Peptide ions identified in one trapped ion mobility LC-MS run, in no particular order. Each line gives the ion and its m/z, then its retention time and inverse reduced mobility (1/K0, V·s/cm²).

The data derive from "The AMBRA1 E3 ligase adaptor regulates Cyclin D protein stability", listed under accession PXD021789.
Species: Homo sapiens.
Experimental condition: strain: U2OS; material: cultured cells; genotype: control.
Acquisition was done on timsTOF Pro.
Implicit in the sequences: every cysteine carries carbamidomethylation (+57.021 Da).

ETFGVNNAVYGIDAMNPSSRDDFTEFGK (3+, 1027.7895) RT 27.3 min; 1/K0 = 1.066
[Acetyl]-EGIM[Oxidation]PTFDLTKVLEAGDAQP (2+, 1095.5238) RT 37.0 min; 1/K0 = 1.219
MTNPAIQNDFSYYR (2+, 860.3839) RT 20.0 min; 1/K0 = 1.087
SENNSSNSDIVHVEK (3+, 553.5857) RT 7.2 min; 1/K0 = 0.859
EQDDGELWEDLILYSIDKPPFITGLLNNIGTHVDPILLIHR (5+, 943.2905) RT 46.9 min; 1/K0 = 1.139
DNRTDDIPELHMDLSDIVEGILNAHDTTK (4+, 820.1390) RT 38.1 min; 1/K0 = 1.027
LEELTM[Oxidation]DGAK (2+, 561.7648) RT 8.0 min; 1/K0 = 0.906
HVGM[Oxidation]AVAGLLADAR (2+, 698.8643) RT 18.6 min; 1/K0 = 1.008
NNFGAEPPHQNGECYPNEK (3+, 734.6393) RT 10.5 min; 1/K0 = 0.894
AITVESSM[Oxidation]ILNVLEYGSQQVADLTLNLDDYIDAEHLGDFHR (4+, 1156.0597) RT 46.9 min; 1/K0 = 1.213
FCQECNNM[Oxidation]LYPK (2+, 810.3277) RT 12.0 min; 1/K0 = 1.048
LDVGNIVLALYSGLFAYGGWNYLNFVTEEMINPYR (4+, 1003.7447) RT 47.2 min; 1/K0 = 1.168
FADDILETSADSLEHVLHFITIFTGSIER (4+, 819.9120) RT 47.0 min; 1/K0 = 1.036
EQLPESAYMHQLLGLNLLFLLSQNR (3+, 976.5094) RT 42.1 min; 1/K0 = 1.052
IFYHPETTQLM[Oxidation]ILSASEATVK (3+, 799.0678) RT 24.4 min; 1/K0 = 1.043
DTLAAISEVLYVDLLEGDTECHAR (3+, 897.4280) RT 39.7 min; 1/K0 = 1.078
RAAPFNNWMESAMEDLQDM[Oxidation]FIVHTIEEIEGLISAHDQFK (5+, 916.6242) RT 46.9 min; 1/K0 = 1.099
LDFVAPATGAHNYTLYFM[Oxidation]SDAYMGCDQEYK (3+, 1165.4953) RT 29.7 min; 1/K0 = 1.118
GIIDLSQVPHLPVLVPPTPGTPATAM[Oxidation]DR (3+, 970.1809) RT 33.6 min; 1/K0 = 1.014
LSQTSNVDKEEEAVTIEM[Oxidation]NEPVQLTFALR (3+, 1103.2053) RT 27.1 min; 1/K0 = 1.083
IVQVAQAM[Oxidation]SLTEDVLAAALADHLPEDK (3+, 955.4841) RT 37.1 min; 1/K0 = 1.155
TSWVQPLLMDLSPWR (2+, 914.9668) RT 38.0 min; 1/K0 = 1.141
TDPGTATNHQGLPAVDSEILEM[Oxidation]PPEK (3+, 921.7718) RT 20.9 min; 1/K0 = 1.007
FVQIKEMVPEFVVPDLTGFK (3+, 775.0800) RT 34.6 min; 1/K0 = 0.934
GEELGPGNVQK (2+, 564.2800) RT 7.6 min; 1/K0 = 0.878
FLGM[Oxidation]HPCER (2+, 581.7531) RT 6.3 min; 1/K0 = 0.920
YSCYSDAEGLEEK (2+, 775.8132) RT 9.2 min; 1/K0 = 1.025
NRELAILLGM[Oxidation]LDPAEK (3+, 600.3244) RT 28.8 min; 1/K0 = 0.886
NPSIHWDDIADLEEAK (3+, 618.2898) RT 23.4 min; 1/K0 = 0.885
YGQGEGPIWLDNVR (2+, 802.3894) RT 22.5 min; 1/K0 = 1.052
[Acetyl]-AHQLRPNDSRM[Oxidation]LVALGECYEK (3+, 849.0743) RT 31.0 min; 1/K0 = 0.983
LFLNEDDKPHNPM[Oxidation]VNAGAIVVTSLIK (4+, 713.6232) RT 27.9 min; 1/K0 = 1.010
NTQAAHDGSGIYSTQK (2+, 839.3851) RT 4.6 min; 1/K0 = 1.084
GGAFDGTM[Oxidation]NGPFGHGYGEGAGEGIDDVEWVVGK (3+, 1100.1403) RT 27.8 min; 1/K0 = 1.070
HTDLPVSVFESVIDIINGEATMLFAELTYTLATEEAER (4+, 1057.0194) RT 47.3 min; 1/K0 = 1.226
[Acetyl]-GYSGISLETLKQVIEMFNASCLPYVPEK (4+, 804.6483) RT 26.6 min; 1/K0 = 1.089
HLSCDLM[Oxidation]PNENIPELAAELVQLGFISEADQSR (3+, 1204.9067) RT 41.5 min; 1/K0 = 1.150
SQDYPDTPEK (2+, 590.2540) RT 4.2 min; 1/K0 = 0.899
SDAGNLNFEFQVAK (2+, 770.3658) RT 21.6 min; 1/K0 = 1.019
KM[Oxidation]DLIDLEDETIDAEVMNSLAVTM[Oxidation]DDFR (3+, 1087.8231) RT 37.0 min; 1/K0 = 1.110
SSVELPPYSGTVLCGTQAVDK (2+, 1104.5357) RT 23.0 min; 1/K0 = 1.234
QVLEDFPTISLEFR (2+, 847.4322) RT 31.0 min; 1/K0 = 1.050
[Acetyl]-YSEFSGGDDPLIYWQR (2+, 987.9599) RT 27.4 min; 1/K0 = 1.176
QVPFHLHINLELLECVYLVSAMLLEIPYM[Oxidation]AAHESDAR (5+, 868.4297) RT 46.9 min; 1/K0 = 0.982
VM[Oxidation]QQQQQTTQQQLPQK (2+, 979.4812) RT 6.6 min; 1/K0 = 1.153
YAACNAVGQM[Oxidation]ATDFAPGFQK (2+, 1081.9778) RT 19.9 min; 1/K0 = 1.204
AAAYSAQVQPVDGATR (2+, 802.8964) RT 11.8 min; 1/K0 = 1.030
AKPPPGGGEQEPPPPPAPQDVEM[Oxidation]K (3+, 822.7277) RT 12.2 min; 1/K0 = 1.078
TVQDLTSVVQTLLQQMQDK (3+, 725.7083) RT 41.9 min; 1/K0 = 0.960
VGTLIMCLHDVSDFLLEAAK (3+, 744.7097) RT 39.3 min; 1/K0 = 0.970